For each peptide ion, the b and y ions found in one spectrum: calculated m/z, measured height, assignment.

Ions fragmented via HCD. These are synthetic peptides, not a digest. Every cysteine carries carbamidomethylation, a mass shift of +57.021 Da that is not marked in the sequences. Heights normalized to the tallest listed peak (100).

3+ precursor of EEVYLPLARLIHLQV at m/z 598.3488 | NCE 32
246.1448, 15 y2;
259.0925, 34 b2;
358.1609, 5 b3;
359.2289, 8 y3;
496.2878, 12 y4;
531.8428, 2 y9²⁺;
580.3691, 100 y10²⁺;
609.3719, 1 y5;
636.9112, 34 y11²⁺;
718.4428, 26 y12²⁺;
767.9771, 9 y13²⁺;
949.5942, 2 y8;
1062.6782, 2 y9;
1159.7310, 16 y10

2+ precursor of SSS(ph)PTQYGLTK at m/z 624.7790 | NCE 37
147.1128, 85 y1;
175.0713, 32 b2;
248.1605, 93 y2;
342.0697, 8 b3;
361.2445, 14 y3;
418.2660, 67 y4;
454.2478, 14 y8²⁺;
581.3293, 100 y5;
709.3879, 46 y6;
810.4356, 47 y7;
907.4883, 60 y8

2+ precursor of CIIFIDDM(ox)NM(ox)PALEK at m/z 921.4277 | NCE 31
147.1128, 7 y1;
274.1220, 100 b2;
276.1554, 10 y2;
387.2061, 56 b3;
389.2395, 8 y3;
460.2766, 2 y4;
534.2745, 21 b4;
557.3293, 37 y5;
647.3585, 2 b5;
704.3647, 4 y6;
728.3284, 2 y12²⁺;
818.4077, 7 y7;
965.4431, 5 y8;
1080.4700, 8 y9;
1195.4969, 30 y10;
1308.5811, 16 y11;
1455.6494, 17 y12;
1568.7335, 6 y13

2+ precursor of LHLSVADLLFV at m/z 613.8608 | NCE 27
118.0863, 8 y1;
251.1503, 5 b2;
265.1547, 75 y2;
364.2343, 6 b3;
368.7030, 4 b7²⁺;
425.2451, 11 b8²⁺;
481.7871, 5 b9²⁺;
550.3348, 4 b5;
621.3719, 5 b6;
736.3988, 46 b7;
849.4828, 100 b8;
962.5670, 98 b9;
1109.6354, 6 b10

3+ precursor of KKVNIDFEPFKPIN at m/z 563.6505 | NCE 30
129.1022, 28 b2²⁺;
133.0608, 28 y1;
257.1972, 4 b2;
343.1976, 38 y3;
349.7134, 18 b6²⁺;
356.2656, 4 b3;
358.2105, 100 y6²⁺;
423.2476, 10 b7²⁺;
470.3085, 4 b4;
471.2926, 19 y4;
487.7689, 21 b8²⁺;
536.2953, 4 b9²⁺;
610.3215, 1 y10²⁺;
618.3610, 15 y5;
673.8770, 2 b11²⁺;
698.4196, 37 b6;
715.4138, 98 y6;
722.4034, 3 b12²⁺;
778.9454, 6 b13²⁺;
844.4564, 8 y7;
845.4880, 19 b7;
974.5306, 24 b8;
991.5247, 3 y8;
1218.6517, 2 b10

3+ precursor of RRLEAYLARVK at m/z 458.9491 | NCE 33
147.1128, 100 y1;
157.1084, 12 b2²⁺;
246.1812, 10 y2;
278.1717, 60 b4²⁺;
293.7054, 8 y5²⁺;
313.6903, 13 b5²⁺;
375.2371, 6 y6²⁺;
395.2219, 21 b6²⁺;
402.2823, 6 y3;
451.7640, 29 b7²⁺;
473.3195, 63 y4;
487.2825, 29 b8²⁺;
586.4035, 65 y5;
626.3733, 8 b5;
749.4669, 23 y6;
820.5040, 35 y7

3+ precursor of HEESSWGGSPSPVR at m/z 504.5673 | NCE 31
175.1190, 9 y1;
186.1237, 2 y3²⁺;
267.1088, 18 b2;
278.1661, 37 y5²⁺;
321.6821, 2 y6²⁺;
371.2401, 29 y3;
378.6510, 3 b6²⁺;
396.1514, 8 b3;
407.1617, 3 b7²⁺;
435.6725, 3 b8²⁺;
458.2722, 24 y4;
483.1834, 8 b4;
555.3250, 100 y5;
570.2155, 23 b5;
642.3569, 8 y6;
699.3784, 16 y7;
756.3999, 28 y8;
813.3162, 5 b7;
870.3376, 14 b8;
957.3697, 5 b9

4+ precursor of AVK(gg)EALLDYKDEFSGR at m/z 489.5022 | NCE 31
171.1128, 12 b2;
175.1190, 4 y1;
207.1290, 3 b3²⁺;
232.1404, 6 y2;
319.1725, 20 y3;
410.5314, 2 y10³⁺;
413.2507, 8 b3;
419.7063, 35 y7²⁺;
466.2408, 19 y4;
501.2380, 83 y8²⁺;
542.2933, 9 b4;
558.7515, 100 y9²⁺;
595.2834, 23 y5;
595.6320, 6 y14³⁺;
613.3304, 25 b5;
615.2935, 86 y10²⁺;
671.8355, 21 y11²⁺;
707.3541, 10 y12²⁺;
710.3104, 81 y6;
726.4145, 23 b6;
771.8754, 6 y13²⁺;
838.4053, 23 y7;
1001.4687, 8 y8;
1116.4956, 5 y9

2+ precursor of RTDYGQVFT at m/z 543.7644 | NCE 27
120.0655, 10 y1;
267.1339, 28 y2;
297.1375, 2 b5²⁺;
361.1668, 9 b6²⁺;
373.1830, 3 b3;
410.7010, 5 b7²⁺;
536.2463, 4 b4;
593.2678, 5 b5;
721.3264, 59 b6;
820.3948, 100 b7;
967.4632, 15 b8

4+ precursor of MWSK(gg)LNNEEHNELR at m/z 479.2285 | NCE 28
175.1190, 14 y1;
288.2030, 24 y2;
318.1271, 37 b2;
334.6774, 17 y5²⁺;
399.1987, 17 y6²⁺;
417.2456, 7 y3;
463.7200, 20 y7²⁺;
503.9183, 10 y11³⁺;
520.7414, 56 y8²⁺;
531.2885, 30 y4;
532.9290, 100 y12³⁺;
577.7629, 75 y9²⁺;
594.9554, 69 y13³⁺;
634.3049, 86 y10²⁺;
668.3475, 25 y5;
755.3738, 11 y11²⁺;
797.3900, 16 y6;
798.8899, 22 y12²⁺

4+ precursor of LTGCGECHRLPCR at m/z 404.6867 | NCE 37
175.1190, 76 y1;
215.1390, 5 b2;
351.1974, 12 y5²⁺;
419.7269, 20 y6²⁺;
432.2024, 54 y3;
448.8621, 7 y10³⁺;
499.7422, 33 y7²⁺;
545.2864, 28 y4;
564.2635, 19 y8²⁺;
592.7742, 100 y9²⁺;
672.7896, 19 y10²⁺;
701.3003, 29 y11²⁺

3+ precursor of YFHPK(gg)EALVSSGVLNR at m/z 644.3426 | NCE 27
175.1190, 2 y1;
289.1619, 4 y2;
311.1390, 2 b2;
323.1876, 1 y6²⁺;
366.7036, 2 y7²⁺;
402.2459, 12 y3;
416.2378, 2 y8²⁺;
448.1979, 16 b3;
458.7192, 1 b6²⁺;
494.2378, 6 b7²⁺;
501.3144, 7 y4;
550.7798, 21 b8²⁺;
558.3358, 30 y5;
600.3140, 12 b9²⁺;
643.8300, 5 b10²⁺;
645.3679, 43 y6;
687.3461, 1 b11²⁺;
715.8568, 2 b12²⁺;
732.3999, 100 y7;
742.4150, 10 y13²⁺;
765.3910, 1 b13²⁺;
787.3886, 1 b5;
810.9445, 2 y14²⁺;
831.4683, 25 y8;
916.4312, 4 b6;
944.5524, 4 y9;
987.4683, 11 b7;
1100.5524, 22 b8;
1199.6207, 5 b9

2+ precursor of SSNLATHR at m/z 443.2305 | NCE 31
175.0713, 15 b2;
175.1190, 26 y1;
289.1143, 16 b3;
299.1770, 5 y5²⁺;
312.1779, 12 y2;
356.1985, 8 y6²⁺;
399.7145, 7 y7²⁺;
402.1983, 5 b4;
413.2256, 43 y3;
484.2627, 100 y4;
597.3467, 41 y5;
711.3896, 35 y6;
798.4217, 3 y7